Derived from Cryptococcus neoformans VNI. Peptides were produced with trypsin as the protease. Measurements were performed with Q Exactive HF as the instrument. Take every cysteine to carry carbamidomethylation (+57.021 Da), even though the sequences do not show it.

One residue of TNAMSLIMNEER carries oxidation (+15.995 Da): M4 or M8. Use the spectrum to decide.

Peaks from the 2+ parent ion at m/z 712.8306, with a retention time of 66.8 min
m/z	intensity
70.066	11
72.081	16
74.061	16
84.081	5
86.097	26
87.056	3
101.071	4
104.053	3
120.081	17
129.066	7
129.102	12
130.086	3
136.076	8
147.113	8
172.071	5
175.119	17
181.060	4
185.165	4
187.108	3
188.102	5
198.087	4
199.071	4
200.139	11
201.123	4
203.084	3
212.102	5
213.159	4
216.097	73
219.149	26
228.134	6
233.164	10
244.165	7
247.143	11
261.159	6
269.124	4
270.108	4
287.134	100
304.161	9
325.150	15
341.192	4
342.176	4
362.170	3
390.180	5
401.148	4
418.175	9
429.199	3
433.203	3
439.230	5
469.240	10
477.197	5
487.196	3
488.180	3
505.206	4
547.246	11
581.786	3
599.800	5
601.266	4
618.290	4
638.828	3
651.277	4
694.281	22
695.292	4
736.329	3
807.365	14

Checked against b4 at 418.175, y5 at 694.281 and y6 at 807.365: M8 fits, no fit for M4. The modification sits at M8, so the peptide is TNAMSLIM(+15.99)NEER.

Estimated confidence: very strong
Peak assignments: y1 175.119, y2 304.161, y3 433.203, y4 547.246, y5 694.281, y6 807.365, b2 216.097, b3 287.134, b4 418.175, b5 505.206, b6 618.290, b2-H2O 198.087, b2-NH3 199.071, b3-H2O 269.124, b3-NH3 270.108, b4-NH3 401.148, b5-H2O 487.196, b5-NH3 488.180, b6-NH3 601.266, a1 74.061, a2 188.102, a4 390.180, SL internal 201.123, AM internal 203.084, immonium L/I 86.097, immonium N 87.056, immonium M 104.053